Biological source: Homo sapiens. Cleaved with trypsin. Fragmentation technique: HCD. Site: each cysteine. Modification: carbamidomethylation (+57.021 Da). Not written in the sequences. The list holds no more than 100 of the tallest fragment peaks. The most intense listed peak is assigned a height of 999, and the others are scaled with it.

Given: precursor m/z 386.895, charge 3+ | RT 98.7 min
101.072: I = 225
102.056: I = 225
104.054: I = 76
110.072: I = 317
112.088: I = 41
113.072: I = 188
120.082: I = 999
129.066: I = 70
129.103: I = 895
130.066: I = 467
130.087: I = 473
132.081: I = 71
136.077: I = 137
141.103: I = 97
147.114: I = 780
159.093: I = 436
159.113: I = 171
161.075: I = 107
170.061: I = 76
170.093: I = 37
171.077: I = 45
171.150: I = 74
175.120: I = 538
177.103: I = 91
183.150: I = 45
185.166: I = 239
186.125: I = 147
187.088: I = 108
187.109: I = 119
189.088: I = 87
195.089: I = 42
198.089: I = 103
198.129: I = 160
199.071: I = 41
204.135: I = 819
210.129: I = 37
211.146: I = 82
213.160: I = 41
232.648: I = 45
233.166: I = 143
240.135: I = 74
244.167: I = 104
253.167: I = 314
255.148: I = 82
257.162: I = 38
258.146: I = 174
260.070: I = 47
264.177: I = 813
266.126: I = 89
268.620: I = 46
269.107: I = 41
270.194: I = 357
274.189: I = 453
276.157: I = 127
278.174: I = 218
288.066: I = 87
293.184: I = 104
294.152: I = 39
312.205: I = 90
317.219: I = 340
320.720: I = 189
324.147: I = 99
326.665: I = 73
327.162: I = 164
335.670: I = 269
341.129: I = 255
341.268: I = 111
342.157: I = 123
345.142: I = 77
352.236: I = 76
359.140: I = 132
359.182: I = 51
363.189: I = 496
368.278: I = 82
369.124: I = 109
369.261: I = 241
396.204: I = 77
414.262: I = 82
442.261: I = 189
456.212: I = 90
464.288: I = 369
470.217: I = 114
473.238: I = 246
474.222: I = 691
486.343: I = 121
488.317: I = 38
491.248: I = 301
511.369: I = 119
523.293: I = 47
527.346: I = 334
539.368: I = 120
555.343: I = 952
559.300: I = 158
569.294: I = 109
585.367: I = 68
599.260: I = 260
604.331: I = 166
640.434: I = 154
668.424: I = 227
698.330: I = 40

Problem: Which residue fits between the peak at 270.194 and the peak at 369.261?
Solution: Between the peaks lies a gap of 99.067, matching valine (V), for which the residue mass is 99.068.

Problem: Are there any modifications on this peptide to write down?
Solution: None.

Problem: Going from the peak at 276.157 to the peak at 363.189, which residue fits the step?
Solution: The two peaks differ by 87.032; this matches serine (S), residue mass 87.032.

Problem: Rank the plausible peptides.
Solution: IRVWLQSEK
Assignment confidence: 0.99
Alternatives: -

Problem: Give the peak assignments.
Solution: 555.343 (b4), 129.103 (y1-H2O), 147.114 (y1), 474.222 (y4-NH3), 363.189 (y3), 130.087 (y1-NH3), 130.066 (y2-NH3²⁺), 159.093 (Imm-W), 270.194 (b2), 527.346 (a4), 253.167 (b2-NH3), 491.248 (y4), 473.238 (y4-H2O), 369.261 (b3), 668.424 (b5), 102.056 (Imm-E), 101.072 (Imm-Q), 278.174 (b4²⁺), 442.261 (b7²⁺), 258.146 (y2-H2O), 604.331 (y5), 640.434 (a5), 276.157 (y2), 341.268 (a3), 345.142 (int QSE), 352.236 (b3-NH3), 523.293 (y8²⁺), 112.088 (Imm-R-NH3), 294.152 (y5-NH3²⁺)